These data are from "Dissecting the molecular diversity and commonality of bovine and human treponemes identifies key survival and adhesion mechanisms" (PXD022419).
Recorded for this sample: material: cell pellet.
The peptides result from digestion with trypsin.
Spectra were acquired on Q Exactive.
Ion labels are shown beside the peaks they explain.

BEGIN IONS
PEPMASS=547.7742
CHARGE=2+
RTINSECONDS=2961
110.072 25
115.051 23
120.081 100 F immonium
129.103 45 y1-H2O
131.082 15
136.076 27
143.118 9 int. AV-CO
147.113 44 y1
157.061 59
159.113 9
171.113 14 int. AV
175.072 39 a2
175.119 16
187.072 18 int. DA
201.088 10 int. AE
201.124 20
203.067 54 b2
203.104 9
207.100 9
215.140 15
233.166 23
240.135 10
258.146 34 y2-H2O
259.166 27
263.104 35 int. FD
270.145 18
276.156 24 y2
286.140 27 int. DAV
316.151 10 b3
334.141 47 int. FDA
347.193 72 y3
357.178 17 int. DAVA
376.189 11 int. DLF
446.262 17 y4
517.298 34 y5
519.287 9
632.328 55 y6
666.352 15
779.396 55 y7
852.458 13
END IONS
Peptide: SDLFDAVAEK 99%
Mods: none; Chemical formula: C48H75N11O18; Precursor mass error: +4.3 ppm; Share of listed intensity explained: 69%; Backbone bonds with an ion: 8 of 9; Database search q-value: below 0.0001; Order not fixed by the main ion series: S1-D2